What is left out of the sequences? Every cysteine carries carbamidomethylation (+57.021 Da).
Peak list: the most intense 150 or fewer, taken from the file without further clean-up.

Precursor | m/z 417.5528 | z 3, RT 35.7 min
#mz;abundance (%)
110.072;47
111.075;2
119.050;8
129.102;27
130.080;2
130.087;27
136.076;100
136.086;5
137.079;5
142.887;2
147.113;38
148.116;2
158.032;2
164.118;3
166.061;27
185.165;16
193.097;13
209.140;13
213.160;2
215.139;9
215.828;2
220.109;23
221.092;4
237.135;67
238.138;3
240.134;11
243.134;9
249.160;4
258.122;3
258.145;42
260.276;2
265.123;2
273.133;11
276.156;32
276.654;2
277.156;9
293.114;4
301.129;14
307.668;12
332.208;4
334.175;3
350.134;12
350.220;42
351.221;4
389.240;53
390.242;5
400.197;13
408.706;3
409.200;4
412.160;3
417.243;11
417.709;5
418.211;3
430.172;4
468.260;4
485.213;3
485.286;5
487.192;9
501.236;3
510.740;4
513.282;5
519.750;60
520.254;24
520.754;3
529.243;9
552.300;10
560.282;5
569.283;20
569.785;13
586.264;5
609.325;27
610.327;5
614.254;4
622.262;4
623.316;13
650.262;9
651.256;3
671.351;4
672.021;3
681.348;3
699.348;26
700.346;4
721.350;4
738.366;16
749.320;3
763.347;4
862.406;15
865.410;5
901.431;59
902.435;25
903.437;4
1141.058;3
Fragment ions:
imm H	110.072
imm H iso1	111.075
y1-H2O	129.102
y1-NH3	130.087
imm Y	136.076
imm Y iso1	137.079
y1	147.113
y1 iso1	148.116
a2	185.165
internal GY-CO	193.097
internal VH-CO	209.140
b2	213.160
internal LE-CO	215.139
internal GY	221.092
internal VH	237.135
internal VH iso1	238.138
internal LE	243.134
internal YL-CO	249.160
y2-H2O	258.145
internal HY-CO	273.133
y2	276.156
internal YL	277.156
internal YE	293.114
internal HY	301.129
b3-H2O	332.208
internal GYL	334.175
internal YEG	350.134
b3	350.220
b3 iso1	351.221
y3	389.240
y3 iso1	390.242
internal VHY	400.197
internal HYE-H2O	412.160
internal HYE	430.172
a4	485.286
internal HYEG	487.192
y8-H2O++	510.740
b4	513.282
y8++	519.750
y8++ iso1	520.254
y8++ iso2	520.754
internal VHYE	529.243
y4	552.300
y9-H2O++	560.282
y9++	569.283
y9++ iso1	569.785
y5	609.325
y5 iso1	610.327
a6	671.351
b6	699.348
b6 iso1	700.346
y6	738.366
b7	862.406
y7	901.431
y7 iso1	902.435
y7 iso2	903.437
Best hit: LVHYEGYLEK
Confidence: firm
Calculated mass: 1249.6343 Da; From protein: Peptidyl-prolyl cis-trans isomerase FKBP14 (FKBP14, Q9NWM8); Position in protein: 49-58; Taxon: Homo sapiens; Order not fixed by the main ion series: none

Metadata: The material is from Homo sapiens. Fragmentation was done with HCD.